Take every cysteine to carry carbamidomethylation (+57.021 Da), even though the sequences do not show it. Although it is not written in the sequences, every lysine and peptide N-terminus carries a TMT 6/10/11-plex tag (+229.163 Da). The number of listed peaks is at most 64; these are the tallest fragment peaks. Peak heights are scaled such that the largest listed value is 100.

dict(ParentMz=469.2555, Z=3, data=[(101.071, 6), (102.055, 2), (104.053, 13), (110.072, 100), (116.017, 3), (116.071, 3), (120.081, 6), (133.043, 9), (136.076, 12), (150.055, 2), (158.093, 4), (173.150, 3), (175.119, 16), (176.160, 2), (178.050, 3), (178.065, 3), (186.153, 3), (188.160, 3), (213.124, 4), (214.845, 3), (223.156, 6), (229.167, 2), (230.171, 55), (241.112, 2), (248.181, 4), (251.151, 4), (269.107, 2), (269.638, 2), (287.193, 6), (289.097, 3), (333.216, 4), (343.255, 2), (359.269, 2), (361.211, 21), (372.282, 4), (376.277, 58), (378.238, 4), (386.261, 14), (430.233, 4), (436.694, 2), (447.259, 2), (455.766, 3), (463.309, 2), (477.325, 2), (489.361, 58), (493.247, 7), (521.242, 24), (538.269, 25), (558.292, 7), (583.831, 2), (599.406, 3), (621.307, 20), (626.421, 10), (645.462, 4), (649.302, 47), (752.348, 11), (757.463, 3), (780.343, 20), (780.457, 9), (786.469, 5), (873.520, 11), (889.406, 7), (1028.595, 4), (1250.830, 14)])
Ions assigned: 376.28 (y1), 489.36 (y2), 626.42 (y3), 757.46 (y4), 361.21 (b1), 521.24 (b2), 649.30 (b3), 780.34 (b4), 333.22 (a1), 493.25 (a2), 621.31 (a3), 752.35 (a4), 223.16 (internal HL-CO), 241.11 (internal MH-CO), 251.15 (internal HL), 269.11 (internal MH), 289.10 (internal CQ), 101.07 (imm Q), 104.05 (imm M), 110.07 (imm H), 133.04 (imm C(cam)), 230.17 (whole tag)
Interpretation: MCQMHLK, probability 99%
PTMs: only the fixed ones
Elemental formula: C54[13C]8H106N14[15N]2O14S3
Matched intensity: 69%
Bond coverage: 6 of 6
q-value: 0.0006
From protein: Isoform E47 of Transcription factor E2-alpha (TCF3, P15923-2)
Location: 572-578
Organism: Homo sapiens
Neutral mass: 1404.745 Da

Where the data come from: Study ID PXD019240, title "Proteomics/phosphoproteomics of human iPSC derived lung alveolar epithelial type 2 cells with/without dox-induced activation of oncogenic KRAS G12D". The sample under study is from Homo sapiens. Recorded for this sample: strain: iPSC line with NKX2-1 GFP and SFTPC tdTomato reporters; material: iPSC-derived alveolar epithelial type 2 cells; genotype: doxycycline-inducible KRAS G12D in AAVS1; extract: whole proteome; tmt mix: doxycycline vs vehicle. The enzyme used for digestion was trypsin. Acquisition instrument: Q Exactive HF-X. Charge deconvolution was applied to those fragments whose charge was readable.